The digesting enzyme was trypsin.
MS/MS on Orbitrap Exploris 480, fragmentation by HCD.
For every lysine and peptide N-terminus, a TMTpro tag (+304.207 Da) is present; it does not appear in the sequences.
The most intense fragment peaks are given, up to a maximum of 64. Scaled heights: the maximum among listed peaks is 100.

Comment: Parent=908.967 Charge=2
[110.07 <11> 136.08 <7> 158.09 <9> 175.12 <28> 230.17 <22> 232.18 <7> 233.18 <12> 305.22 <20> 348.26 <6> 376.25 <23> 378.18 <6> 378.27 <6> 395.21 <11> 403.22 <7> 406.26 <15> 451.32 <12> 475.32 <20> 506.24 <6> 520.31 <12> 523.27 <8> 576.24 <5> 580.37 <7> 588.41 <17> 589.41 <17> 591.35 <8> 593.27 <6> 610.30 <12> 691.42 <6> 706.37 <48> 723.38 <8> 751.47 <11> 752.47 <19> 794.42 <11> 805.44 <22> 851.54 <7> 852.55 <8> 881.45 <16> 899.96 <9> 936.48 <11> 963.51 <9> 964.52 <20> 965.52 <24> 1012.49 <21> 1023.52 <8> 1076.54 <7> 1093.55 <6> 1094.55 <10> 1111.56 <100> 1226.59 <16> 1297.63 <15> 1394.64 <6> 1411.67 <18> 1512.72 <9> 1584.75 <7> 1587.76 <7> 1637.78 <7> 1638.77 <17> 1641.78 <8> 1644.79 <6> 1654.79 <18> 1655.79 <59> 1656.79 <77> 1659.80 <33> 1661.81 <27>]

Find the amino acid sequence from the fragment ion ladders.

Since the precursor at m/z 908.967 has charge 2+, its neutral mass is 1815.919 Da.

y series | from C-terminus | start H2O + H+ (19.018):
y1 175.12: +156.10 = R
y3 395.21: +220.09 = perhaps G + Y (order unknown)
y4 523.27: +128.06 = Q
y5 610.30: +87.03 = S
y6 723.38: +113.08 = L/I
y7 794.42: +71.04 = A
y8 881.45: +87.03 = S
y9 1012.49: +131.04 = M
y10 1111.56: +99.07 = V
y11 1226.59: +115.03 = D
y12 1297.63: +71.04 = A
y13 1411.67: +114.04 = N
Spacing between the final y ion and MH+: 405.26 = T with the terminal +304.21

Reading the b ions from the N-terminus, with a proton (1.007) as the start:
b1 406.26: +405.25 = T with the terminal +304.21
b2 520.31: +114.05 = N
b3 591.35: +71.04 = A
b4 706.37: +115.02 = D
b5 805.44: +99.07 = V
b6 936.48: +131.04 = M
b7 1023.52: +87.04 = S
b8 1094.55: +71.03 = A

These steps get as far as TNADVMSALSQ[gap 220.09]R, leaving the gaps open. L stands for leucine or isoleucine, which have the same mass.

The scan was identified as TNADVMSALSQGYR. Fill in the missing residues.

GY accounts for the 220.09 gap (calc. 220.085).
Peptide mass: 1815.911 Da (calculated).

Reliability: 99%
Fragment assignments:
136.08,imm(Y)
158.09,y1-NH3
175.12,y1
305.22,whole tag
378.18,y3-NH3
378.27,a1
395.21,y3
406.26,b1
506.24,y4-NH3
520.31,b2
523.27,y4
591.35,b3
593.27,y5-NH3
610.30,y5
706.37,b4
723.38,y6
794.42,y7
805.44,b5
881.45,y8
899.96,parent-H2O^2
936.48,b6
1012.49,y9
1023.52,b7
1076.54,b8-H2O
1093.55,y10-H2O
1094.55,b8
1111.56,y10
1226.59,y11
1297.63,y12
1394.64,y13-NH3
1411.67,y13